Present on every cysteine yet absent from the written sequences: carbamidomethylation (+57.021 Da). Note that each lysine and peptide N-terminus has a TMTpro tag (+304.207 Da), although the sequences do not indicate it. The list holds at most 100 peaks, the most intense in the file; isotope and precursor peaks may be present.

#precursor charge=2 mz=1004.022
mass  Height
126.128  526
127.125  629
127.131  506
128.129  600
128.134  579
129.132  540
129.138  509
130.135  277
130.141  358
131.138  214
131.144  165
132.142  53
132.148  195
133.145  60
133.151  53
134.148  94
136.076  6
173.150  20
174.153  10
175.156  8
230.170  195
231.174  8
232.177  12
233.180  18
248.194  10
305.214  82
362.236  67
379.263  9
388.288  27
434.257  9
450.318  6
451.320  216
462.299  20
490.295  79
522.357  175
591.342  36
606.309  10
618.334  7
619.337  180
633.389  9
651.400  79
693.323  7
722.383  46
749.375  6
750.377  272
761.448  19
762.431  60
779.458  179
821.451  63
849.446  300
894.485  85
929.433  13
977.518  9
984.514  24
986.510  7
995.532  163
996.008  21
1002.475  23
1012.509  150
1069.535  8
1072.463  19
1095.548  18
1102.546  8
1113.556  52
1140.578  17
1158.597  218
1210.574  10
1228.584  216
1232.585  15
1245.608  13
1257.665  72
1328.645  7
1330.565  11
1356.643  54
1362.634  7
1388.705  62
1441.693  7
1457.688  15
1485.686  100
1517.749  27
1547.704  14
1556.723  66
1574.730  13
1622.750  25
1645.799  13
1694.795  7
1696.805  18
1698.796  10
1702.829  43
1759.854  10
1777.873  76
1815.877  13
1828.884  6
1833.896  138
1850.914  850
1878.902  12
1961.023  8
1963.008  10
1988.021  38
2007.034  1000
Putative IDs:
1) GQEMVYTDQEAK: 0.99
PTMs: only the fixed ones | Elemental formula: C74[13C]14H141N17[15N]4O29S | Intensity explained: 84% | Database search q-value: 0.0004 | Taxon: Python bivittatus | Precursor neutral mass: 2006.029 Da
Peak assignments: 126.128 = reporter ion | 127.125 = reporter ion | 127.131 = reporter ion | 128.129 = reporter ion | 128.134 = reporter ion | 129.132 = reporter ion | 129.138 = reporter ion | 130.135 = reporter ion | 130.141 = reporter ion | 131.138 = reporter ion | 131.144 = reporter ion | 132.142 = reporter ion | 132.148 = reporter ion | 133.145 = reporter ion | 133.151 = reporter ion | 134.148 = reporter ion | 136.076 = imm. Y | 305.214 = cleaved tag | 362.236 = b(1) | 451.320 = y(1) | 462.299 = a(2) | 490.295 = b(2) | 522.357 = y(2) | 591.342 = a(3) | 619.337 = b(3) | 633.389 = y(3)-H2O | 651.400 = y(3) | 722.383 = a(4) | 750.377 = b(4) | 761.448 = y(4)-H2O | 762.431 = y(4)-NH3 | 779.458 = y(4) | 821.451 = a(5) | 849.446 = b(5) | 894.485 = y(5) | 977.518 = y(6)-H2O | 984.514 = a(6) | 995.532 = y(6) | 1012.509 = b(6) | 1095.548 = b(7)-H2O | 1113.556 = b(7) | 1140.578 = y(7)-H2O | 1158.597 = y(7) | 1210.574 = b(8)-H2O | 1228.584 = b(8) | 1257.665 = y(8) | 1328.645 = a(9) | 1356.643 = b(9) | 1388.705 = y(9) | 1457.688 = a(10) | 1485.686 = b(10) | 1517.749 = y(10) | 1556.723 = b(11) | 1645.799 = y(11) | 2007.034 = prec

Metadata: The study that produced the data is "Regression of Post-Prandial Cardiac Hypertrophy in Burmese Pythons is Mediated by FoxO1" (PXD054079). Sample: Python bivittatus. The sample: material: heart ventricle tissue; mixed: pooled feeding timepoints (TMT multiplex). Peptides were produced with trypsin as the protease. Run on Q Exactive HF-X. Note that fragments of known charge are reported as if singly charged.